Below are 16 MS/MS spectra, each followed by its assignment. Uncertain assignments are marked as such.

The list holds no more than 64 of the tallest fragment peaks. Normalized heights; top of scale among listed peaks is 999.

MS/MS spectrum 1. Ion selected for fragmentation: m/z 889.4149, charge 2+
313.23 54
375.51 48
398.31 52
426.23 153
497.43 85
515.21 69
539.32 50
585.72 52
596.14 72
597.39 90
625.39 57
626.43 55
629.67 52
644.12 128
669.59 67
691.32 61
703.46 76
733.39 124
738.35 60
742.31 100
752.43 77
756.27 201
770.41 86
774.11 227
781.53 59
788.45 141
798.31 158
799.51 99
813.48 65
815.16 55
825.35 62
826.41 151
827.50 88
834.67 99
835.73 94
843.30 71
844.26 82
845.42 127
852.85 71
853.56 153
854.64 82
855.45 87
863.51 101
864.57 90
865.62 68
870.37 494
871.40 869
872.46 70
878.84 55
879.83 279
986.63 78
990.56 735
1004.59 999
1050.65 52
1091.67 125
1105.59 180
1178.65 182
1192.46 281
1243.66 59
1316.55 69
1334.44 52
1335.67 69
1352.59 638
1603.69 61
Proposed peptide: AGALIC[Carbamidomethyl]STPDTC[Propionamide]DNIR [70%]; else another sequence or form [30%]
Measured neutral mass: 1776.815 Da
Peak identities: 691.32 y5 | 1004.59 y8 | 1105.59 y9 | 1192.46 y10 | 1352.59 y11 | 733.39 y12 2+ | 825.35 y14 2+ | 313.23 b4 | 426.23 b5 | 871.40 b9 | 1603.69 b15 | 1334.44 y11-H2O | 756.27 b8-H2O | 1243.66 b12-H2O | 398.31 a5 | 872.46 b9 isotope

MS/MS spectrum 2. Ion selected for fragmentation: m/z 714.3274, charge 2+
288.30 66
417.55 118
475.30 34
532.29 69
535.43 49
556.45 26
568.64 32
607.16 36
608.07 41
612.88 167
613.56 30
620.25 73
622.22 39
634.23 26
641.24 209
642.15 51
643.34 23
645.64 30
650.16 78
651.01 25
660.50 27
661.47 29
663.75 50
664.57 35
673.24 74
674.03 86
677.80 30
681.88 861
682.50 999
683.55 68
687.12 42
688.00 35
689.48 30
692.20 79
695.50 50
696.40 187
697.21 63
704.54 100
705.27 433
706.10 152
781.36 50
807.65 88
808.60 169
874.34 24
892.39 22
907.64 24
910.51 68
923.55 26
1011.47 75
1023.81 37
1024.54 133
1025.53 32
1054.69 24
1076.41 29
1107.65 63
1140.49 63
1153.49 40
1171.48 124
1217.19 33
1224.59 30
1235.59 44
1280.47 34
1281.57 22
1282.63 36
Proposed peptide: KQM[Oxidation]TDFEN[Deamidated]ELR [99%]
Error: +0.3 ppm; Measured neutral mass: 1426.640 Da
Peak identities: 288.30 y2 | 532.29 y4 | 661.47 y5 | 808.60 y6 | 923.55 y7 | 1024.54 y8 | 1171.48 y9 | 620.25 b5 | 1011.47 b8 | 1140.49 b9 | 1153.49 y9-H2O | 1282.63 y10-NH3 | 641.24 y10-H2O 2+ | 1235.59 b10-H2O | 705.27 p-H2O 2+ | 1025.53 y8 isotope

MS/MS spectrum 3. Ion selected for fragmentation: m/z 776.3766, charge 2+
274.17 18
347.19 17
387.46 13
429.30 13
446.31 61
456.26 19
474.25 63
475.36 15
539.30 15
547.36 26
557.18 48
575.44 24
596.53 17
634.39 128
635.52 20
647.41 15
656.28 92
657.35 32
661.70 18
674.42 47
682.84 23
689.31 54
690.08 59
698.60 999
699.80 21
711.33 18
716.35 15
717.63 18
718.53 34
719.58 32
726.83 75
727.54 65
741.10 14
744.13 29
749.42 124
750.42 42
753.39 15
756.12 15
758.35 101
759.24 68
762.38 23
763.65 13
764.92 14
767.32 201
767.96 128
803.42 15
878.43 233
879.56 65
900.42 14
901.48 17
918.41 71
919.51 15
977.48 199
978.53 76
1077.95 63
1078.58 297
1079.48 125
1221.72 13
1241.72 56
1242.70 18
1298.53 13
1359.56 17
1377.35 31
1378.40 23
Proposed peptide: VGPGYTVQ[Deamidated]DSC[Carbamidomethyl]IVR [99%]
Error: -0.8 ppm; Measured neutral mass: 1550.739 Da
Peak identities: 634.39 y5 | 749.42 y6 | 878.43 y7 | 977.48 y8 | 1078.58 y9 | 1241.72 y10 | 698.60 y12 2+ | 726.83 y13 2+ | 474.25 b5 | 575.44 b6 | 674.42 b7 | 803.42 b8 | 918.41 b9 | 557.18 b6-H2O | 656.28 b7-H2O | 446.31 a5 | 767.32 p-H2O 2+ | 475.36 b5 isotope | 635.52 y5 isotope | 657.35 b7-H2O isotope | 750.42 y6 isotope | 879.56 y7 isotope | 919.51 b9 isotope | 978.53 y8 isotope | 1079.48 y9 isotope | 1242.70 y10 isotope

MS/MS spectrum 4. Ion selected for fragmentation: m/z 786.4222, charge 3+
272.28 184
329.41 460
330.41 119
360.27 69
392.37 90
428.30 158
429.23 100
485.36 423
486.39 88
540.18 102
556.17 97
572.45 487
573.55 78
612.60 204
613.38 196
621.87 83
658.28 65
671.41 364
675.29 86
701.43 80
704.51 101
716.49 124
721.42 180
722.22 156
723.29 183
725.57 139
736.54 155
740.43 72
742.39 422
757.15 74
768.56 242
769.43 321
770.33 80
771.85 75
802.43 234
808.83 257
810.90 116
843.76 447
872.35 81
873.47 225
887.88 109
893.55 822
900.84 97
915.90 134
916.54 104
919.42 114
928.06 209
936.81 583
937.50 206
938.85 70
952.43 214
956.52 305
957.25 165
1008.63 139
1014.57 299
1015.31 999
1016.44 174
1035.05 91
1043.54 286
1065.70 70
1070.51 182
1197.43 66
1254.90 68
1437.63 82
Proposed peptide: EVLLSAGAFQSPQ[Deamidated]LLMVSGVGPR [45%]; else EVILSAGAFQSPQ[Deamidated]LLMVSGVGPR [45%]; else EVLLSAGAFQ[Deamidated]SPQLLMVSGVGPR [5%]
Measured neutral mass: 2356.245 Da
Peak identities (first sequence): 272.28 y2 | 329.41 y3 | 428.30 y4 | 485.36 y5 | 572.45 y6 | 671.41 y7 | 802.43 y8 | 1254.90 y12 | 952.43 y19 2+ | 1008.63 y20 2+ | 893.55 b17 2+ | 936.81 b18 2+ | 1015.31 b20 2+ | 1043.54 b21 2+ | 769.43 b15-H2O 2+ | 928.06 b18-H2O 2+ | 956.52 b19-H2O 2+ | 486.39 y5 isotope | 573.55 y6 isotope

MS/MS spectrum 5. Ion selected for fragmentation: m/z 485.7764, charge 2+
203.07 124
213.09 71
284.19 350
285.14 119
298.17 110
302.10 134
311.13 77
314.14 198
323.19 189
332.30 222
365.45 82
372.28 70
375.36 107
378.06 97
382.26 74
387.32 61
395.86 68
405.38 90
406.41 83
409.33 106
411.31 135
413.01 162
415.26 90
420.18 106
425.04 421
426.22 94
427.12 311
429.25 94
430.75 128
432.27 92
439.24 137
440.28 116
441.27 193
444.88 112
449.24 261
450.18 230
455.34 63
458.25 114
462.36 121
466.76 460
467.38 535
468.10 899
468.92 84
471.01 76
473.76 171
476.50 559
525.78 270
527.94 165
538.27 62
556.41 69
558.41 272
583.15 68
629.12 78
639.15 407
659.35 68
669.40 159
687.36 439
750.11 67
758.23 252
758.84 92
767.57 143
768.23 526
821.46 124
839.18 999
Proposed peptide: [Formyl]-IAAEILEAL [85%]; else another sequence or form [15%]
Error: -0.0 ppm; Measured neutral mass: 969.538 Da
Peak identities: 203.07 y2 | 687.36 y6 | 758.23 y7 | 213.09 b2 | 284.19 b3 | 413.01 b4 | 639.15 b6 | 768.23 b7 | 839.18 b8 | 750.11 b7-H2O | 476.50 p-H2O 2+

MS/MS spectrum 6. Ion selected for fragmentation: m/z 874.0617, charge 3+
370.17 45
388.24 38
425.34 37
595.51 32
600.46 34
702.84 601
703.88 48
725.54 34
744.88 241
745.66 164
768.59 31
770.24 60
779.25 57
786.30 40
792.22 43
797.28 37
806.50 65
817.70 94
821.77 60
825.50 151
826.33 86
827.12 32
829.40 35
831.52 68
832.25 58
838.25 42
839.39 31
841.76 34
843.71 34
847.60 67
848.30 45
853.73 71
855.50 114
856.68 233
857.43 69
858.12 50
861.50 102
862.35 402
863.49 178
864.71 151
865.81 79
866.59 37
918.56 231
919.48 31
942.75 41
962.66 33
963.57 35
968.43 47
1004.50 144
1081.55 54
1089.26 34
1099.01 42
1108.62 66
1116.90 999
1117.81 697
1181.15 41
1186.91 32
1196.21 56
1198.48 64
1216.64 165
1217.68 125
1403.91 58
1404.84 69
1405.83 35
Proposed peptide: GATGTPQGDC[Carbamidomethyl]RDPPQ[Deamidated]LENSNVYSR [85%]; else another sequence or form [15%]
Error: +0.5 ppm; Measured neutral mass: 2619.163 Da
Peak identities: 425.34 y3 | 725.54 y6 | 968.43 y8 | 1081.55 y9 | 1404.84 y12 | 702.84 y12 2+ | 918.56 y15 2+ | 1004.50 y17 2+ | 1116.90 y19 2+ | 1196.21 y21 2+ | 855.50 y23 3+ | 388.24 b5 | 1216.64 b12 | 825.50 y22-H2O 3+ | 370.17 b5-H2O | 1198.48 b12-H2O | 1217.68 b12 isotope | 1405.83 y12 isotope

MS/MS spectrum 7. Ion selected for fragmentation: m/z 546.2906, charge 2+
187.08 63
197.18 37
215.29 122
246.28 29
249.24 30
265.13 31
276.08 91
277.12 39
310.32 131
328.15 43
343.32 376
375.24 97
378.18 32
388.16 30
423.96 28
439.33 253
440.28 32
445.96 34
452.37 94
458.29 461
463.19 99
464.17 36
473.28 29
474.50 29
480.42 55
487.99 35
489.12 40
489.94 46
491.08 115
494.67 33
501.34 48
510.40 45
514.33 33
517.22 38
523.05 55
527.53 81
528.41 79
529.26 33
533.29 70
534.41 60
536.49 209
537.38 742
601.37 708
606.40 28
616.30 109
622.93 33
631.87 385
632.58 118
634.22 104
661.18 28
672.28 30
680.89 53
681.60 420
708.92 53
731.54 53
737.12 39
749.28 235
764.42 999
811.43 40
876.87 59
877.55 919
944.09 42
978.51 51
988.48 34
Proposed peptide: LTLYE[Methyl]DPAR [90%]
Error: +0.7 ppm; Measured neutral mass: 1090.567 Da
Peak identities: 246.28 y2 | 343.32 y3 | 458.29 y4 | 601.37 y5 | 764.42 y6 | 877.55 y7 | 439.33 y7 2+ | 978.51 y8 | 215.29 b2 | 328.15 b3 | 634.22 b5 | 749.28 b6 | 197.18 b2-H2O | 310.32 b3-H2O | 473.28 b4-H2O | 616.30 b5-H2O | 731.54 b6-H2O | 187.08 a2 | 606.40 a5 | 537.38 p-H2O 2+

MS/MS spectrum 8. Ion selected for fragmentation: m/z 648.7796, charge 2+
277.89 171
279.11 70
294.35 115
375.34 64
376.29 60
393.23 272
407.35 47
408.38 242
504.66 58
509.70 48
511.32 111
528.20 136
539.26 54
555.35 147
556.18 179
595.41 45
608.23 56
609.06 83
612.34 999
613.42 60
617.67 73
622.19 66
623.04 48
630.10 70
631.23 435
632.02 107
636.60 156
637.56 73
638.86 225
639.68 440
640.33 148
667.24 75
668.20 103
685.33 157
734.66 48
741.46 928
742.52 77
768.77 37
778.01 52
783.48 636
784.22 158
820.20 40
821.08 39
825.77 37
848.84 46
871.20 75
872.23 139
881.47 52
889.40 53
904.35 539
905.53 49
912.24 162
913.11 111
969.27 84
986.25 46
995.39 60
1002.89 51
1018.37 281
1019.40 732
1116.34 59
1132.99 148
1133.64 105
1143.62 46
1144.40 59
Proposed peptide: YN[Deamidated]NYEGFNFK [80%]; else YNN[Deamidated]YEGFNFK [20%]
Measured neutral mass: 1295.545 Da
Peak identities (first sequence): 294.35 y2 | 408.38 y3 | 555.35 y4 | 612.34 y5 | 741.46 y6 | 904.35 y7 | 1018.37 y8 | 1133.64 y9 | 393.23 b3 | 556.18 b4 | 685.33 b5 | 889.40 b7 | 595.41 y5-NH3 | 375.34 b3-H2O | 539.26 b4-NH3 | 667.24 b5-H2O | 668.20 b5-NH3 | 872.23 b7-NH3 | 528.20 a4 | 639.68 p-H2O 2+ | 613.42 y5 isotope | 905.53 y7 isotope

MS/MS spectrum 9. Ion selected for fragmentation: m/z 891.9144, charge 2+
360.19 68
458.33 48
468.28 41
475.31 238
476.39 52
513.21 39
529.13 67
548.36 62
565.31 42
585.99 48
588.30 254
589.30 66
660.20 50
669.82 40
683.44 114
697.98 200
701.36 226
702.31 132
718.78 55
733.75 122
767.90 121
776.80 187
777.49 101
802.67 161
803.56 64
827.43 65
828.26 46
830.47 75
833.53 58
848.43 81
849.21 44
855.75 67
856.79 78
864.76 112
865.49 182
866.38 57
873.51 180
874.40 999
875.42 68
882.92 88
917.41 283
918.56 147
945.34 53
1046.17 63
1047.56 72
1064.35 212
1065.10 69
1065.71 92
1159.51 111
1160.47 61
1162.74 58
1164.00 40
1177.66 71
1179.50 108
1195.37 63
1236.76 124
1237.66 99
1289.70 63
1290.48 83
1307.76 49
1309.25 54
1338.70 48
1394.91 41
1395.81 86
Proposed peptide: ETSAGTGDFN[Deamidated]TLLDNAR [90%]
Error: +4.2 ppm; Measured neutral mass: 1781.814 Da
Peak identities: 360.19 y3 | 475.31 y4 | 588.30 y5 | 701.36 y6 | 802.67 y7 | 917.41 y8 | 1179.50 y10 | 1236.76 y11 | 697.98 y13 2+ | 733.75 y14 2+ | 776.80 y15 2+ | 827.43 y16 2+ | 1195.37 b12 | 683.44 y6-H2O | 1047.56 y9-NH3 | 767.90 y15-H2O 2+ | 529.13 b6-H2O | 848.43 b9-H2O | 1177.66 b12-H2O | 1290.48 b13-H2O | 1064.35 b11-H2O or y9 | 882.92 p-H2O 2+ | 476.39 y4 isotope | 589.30 y5 isotope | 702.31 y6 isotope | 803.56 y7 isotope | 918.56 y8 isotope | 1237.66 y11 isotope

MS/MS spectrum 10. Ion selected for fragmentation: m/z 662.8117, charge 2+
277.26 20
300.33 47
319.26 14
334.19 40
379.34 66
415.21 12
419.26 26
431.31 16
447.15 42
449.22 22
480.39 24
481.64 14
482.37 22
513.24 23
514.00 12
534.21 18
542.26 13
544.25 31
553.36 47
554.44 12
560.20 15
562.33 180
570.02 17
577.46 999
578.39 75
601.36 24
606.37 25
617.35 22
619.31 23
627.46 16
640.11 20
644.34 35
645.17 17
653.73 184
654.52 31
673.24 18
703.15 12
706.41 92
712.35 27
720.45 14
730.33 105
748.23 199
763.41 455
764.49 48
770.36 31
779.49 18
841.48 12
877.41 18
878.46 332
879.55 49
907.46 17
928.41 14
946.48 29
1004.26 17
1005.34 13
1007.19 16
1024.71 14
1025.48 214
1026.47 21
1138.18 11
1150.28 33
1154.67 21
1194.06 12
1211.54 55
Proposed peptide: IGEFDGQ[Deamidated]PTGFR [99%]
Error: -0.5 ppm; Measured neutral mass: 1323.609 Da
Peak identities: 379.34 y3 | 480.39 y4 | 577.46 y5 | 706.41 y6 | 763.41 y7 | 878.46 y8 | 1025.48 y9 | 513.24 y9 2+ | 1154.67 y10 | 1211.54 y11 | 606.37 y11 2+ | 300.33 b3 | 447.15 b4 | 562.33 b5 | 619.31 b6 | 748.23 b7 | 946.48 b9 | 544.25 b5-H2O | 601.36 b6-H2O | 730.33 b7-H2O | 419.26 a4 | 653.73 p-H2O 2+ | 578.39 y5 isotope | 764.49 y7 isotope | 879.55 y8 isotope | 1026.47 y9 isotope

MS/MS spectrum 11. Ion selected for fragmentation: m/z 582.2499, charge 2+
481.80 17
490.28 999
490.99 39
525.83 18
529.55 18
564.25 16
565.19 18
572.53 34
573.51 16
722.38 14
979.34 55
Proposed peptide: IAPC[Carbamidomethyl]NGDC[Carbamidomethyl]TR [85%]; else another sequence or form [15%]
Error: -0.6 ppm; Measured neutral mass: 1162.485 Da
Peak identities: 979.34 y8 | 490.28 y8 2+

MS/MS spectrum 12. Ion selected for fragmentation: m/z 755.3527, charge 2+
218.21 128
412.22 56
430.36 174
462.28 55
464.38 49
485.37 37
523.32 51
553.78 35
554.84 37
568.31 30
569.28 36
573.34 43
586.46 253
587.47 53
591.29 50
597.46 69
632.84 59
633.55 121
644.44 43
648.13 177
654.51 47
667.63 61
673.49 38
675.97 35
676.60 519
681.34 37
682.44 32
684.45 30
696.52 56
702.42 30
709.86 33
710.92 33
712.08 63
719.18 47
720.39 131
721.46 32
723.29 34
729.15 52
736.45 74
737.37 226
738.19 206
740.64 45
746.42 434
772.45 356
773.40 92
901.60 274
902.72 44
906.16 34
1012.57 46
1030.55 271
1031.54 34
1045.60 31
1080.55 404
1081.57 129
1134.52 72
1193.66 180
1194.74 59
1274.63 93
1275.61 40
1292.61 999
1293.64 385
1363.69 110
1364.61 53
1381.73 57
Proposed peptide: SAGTYEEWRPDAK [99%]
Error: +0.8 ppm; Measured neutral mass: 1508.691 Da
Peak identities: 218.21 y2 | 430.36 y4 | 586.46 y5 | 772.45 y6 | 901.60 y7 | 1030.55 y8 | 1193.66 y9 | 597.46 y9 2+ | 648.13 y10 2+ | 676.60 y11 2+ | 712.08 y12 2+ | 1080.55 b9 | 1292.61 b11 | 1363.69 b12 | 412.22 y4-H2O | 568.31 y5-H2O | 569.28 y5-NH3 | 1012.57 y8-H2O | 462.28 b5-H2O | 591.29 b6-H2O | 720.39 b7-H2O | 1274.63 b11-H2O | 746.42 p-H2O 2+ | 587.47 y5 isotope | 721.46 b7-H2O isotope | 773.40 y6 isotope | 902.72 y7 isotope | 1031.54 y8 isotope | 1081.57 b9 isotope | 1194.74 y9 isotope | 1293.64 b11 isotope | 1364.61 b12 isotope

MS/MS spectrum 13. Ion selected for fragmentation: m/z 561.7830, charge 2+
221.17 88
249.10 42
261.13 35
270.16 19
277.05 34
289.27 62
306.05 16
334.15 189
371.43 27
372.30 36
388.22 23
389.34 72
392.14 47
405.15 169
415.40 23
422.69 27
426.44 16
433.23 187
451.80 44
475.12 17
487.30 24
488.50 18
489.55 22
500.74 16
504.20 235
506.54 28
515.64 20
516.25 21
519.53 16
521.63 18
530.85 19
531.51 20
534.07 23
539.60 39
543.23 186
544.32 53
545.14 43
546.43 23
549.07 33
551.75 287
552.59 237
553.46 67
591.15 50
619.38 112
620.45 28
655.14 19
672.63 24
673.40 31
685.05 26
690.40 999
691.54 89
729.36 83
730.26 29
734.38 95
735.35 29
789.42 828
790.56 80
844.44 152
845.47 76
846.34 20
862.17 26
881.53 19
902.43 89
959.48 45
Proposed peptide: YGIVWN[Deamidated]QNK [98%]
Error: +0.8 ppm; Measured neutral mass: 1121.551 Da
Peak identities: 261.13 y2 | 389.34 y3 | 504.20 y4 | 690.40 y5 | 789.42 y6 | 902.43 y7 | 451.80 y7 2+ | 221.17 b2 | 334.15 b3 | 433.23 b4 | 619.38 b5 | 734.38 b6 | 372.30 y3-NH3 | 487.30 y4-NH3 | 673.40 y5-NH3 | 844.44 b7-H2O | 620.45 b5 isotope | 691.54 y5 isotope | 735.35 b6 isotope | 790.56 y6 isotope

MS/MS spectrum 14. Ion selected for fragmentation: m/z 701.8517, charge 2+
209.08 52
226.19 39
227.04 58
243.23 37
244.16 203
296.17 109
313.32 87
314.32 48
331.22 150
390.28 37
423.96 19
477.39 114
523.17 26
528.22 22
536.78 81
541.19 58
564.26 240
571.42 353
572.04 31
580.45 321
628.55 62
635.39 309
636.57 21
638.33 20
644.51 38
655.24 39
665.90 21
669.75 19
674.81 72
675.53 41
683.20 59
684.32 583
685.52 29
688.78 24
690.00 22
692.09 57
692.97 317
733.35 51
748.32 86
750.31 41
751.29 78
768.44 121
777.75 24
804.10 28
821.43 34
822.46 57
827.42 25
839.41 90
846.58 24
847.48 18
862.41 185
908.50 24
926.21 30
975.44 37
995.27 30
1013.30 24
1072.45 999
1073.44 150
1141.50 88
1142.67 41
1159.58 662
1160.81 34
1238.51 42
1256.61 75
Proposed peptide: N[Deamidated]QSPINLASSGWK [70%]; else NQ[Deamidated]SPINLASSGWK [25%]
Measured neutral mass: 1401.689 Da
Peak identities (first sequence): 390.28 y3 | 477.39 y4 | 564.26 y5 | 635.39 y6 | 748.32 y7 | 862.41 y8 | 975.44 y9 | 1072.45 y10 | 536.78 y10 2+ | 1159.58 y11 | 580.45 y11 2+ | 644.51 y12 2+ | 244.16 b2 | 331.22 b3 | 541.19 b5 | 655.24 b6 | 768.44 b7 | 839.41 b8 | 1013.30 b10 | 1256.61 b12 | 1141.50 y11-H2O | 571.42 y11-H2O 2+ | 226.19 b2-H2O | 227.04 b2-NH3 | 313.32 b3-H2O | 523.17 b5-H2O | 638.33 b6-NH3 | 750.31 b7-H2O | 751.29 b7-NH3 | 821.43 b8-H2O | 822.46 b8-NH3 | 908.50 b9-H2O | 1238.51 b12-H2O | 692.97 p-H2O 2+ | 636.57 y6 isotope | 1073.44 y10 isotope

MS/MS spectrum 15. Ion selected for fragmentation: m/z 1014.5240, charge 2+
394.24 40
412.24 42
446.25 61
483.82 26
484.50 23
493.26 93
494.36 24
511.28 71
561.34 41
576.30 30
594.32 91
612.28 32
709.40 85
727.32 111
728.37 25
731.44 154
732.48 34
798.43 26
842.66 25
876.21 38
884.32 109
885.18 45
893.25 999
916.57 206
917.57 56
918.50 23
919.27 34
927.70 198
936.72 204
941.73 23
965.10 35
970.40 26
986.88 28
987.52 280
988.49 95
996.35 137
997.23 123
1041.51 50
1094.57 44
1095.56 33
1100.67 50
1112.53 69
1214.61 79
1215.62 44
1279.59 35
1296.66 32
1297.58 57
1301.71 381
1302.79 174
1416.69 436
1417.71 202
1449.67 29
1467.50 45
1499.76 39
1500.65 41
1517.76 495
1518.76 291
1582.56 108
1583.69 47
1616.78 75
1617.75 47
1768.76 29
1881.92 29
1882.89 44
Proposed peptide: VGSPAVTN[Deamidated]SNIAGQGLDWLK [90%]; else VGSPAVTNSN[Deamidated]IAGQGLDWLK [5%]
Error: +0.5 ppm; Measured neutral mass: 2027.033 Da
Peak identities (first sequence): 446.25 y3 | 561.34 y4 | 731.44 y6 | 916.57 y8 | 987.52 y9 | 1100.67 y10 | 1214.61 y11 | 1301.71 y12 | 1416.69 y13 | 1517.76 y14 | 1616.78 y15 | 893.25 y17 2+ | 936.72 y18 2+ | 965.10 y19 2+ | 412.24 b5 | 511.28 b6 | 612.28 b7 | 727.32 b8 | 1041.51 b11 | 1112.53 b12 | 1297.58 b14 | 1582.56 b17 | 1768.76 b18 | 1881.92 b19 | 970.40 y9-NH3 | 1499.76 y14-H2O | 1500.65 y14-NH3 | 927.70 y18-H2O 2+ | 394.24 b5-H2O | 493.26 b6-H2O | 594.32 b7-H2O | 709.40 b8-H2O | 1094.57 b12-H2O | 1279.59 b14-H2O | 1449.67 b16-H2O | 494.36 b6-H2O isotope | 728.37 b8 isotope | 732.48 y6 isotope | 917.57 y8 isotope | 988.49 y9 isotope | 1215.62 y11 isotope | 1302.79 y12 isotope | 1417.71 y13 isotope | 1518.76 y14 isotope | 1583.69 b17 isotope | 1617.75 y15 isotope

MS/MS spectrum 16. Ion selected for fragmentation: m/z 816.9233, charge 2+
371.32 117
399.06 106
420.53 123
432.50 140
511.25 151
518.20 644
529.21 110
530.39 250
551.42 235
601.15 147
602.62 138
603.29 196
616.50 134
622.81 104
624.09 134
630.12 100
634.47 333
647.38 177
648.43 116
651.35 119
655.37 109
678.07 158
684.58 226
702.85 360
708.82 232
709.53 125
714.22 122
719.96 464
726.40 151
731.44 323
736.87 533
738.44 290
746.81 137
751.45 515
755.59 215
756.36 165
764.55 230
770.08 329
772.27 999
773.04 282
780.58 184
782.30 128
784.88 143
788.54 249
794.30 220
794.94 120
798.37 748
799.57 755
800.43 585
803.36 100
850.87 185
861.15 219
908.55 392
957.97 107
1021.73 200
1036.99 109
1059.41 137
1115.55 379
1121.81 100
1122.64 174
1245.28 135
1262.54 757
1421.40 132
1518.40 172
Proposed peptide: NPDAITIQN[Deamidated]FFPVR [85%]; else NPDAITIQ[Deamidated]NFFPVR [10%]
Error: +0.8 ppm; Measured neutral mass: 1631.832 Da
Peak identities (first sequence): 371.32 y3 | 518.20 y4 | 780.58 y6 | 908.55 y7 | 1021.73 y8 | 1122.64 y9 | 511.25 b5 | 1115.55 b10 | 1262.54 b11 | 647.38 y5-H2O

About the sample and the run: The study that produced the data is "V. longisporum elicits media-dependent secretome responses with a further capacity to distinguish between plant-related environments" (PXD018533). Sample from Verticillium longisporum. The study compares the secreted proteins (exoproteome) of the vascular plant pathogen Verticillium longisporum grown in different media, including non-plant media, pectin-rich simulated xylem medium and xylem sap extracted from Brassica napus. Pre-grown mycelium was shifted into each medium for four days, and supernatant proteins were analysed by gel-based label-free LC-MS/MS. Recorded for this sample: strain: Vl43; material: culture supernatant (exoproteome); medium: simulated xylem medium; time: 4 days in test medium after 4 days pre-culture. Cleaved with trypsin. Mass spectrometer LTQ Orbitrap Velos, fragmentation CID. Fragment tolerance: 0.5 m/z.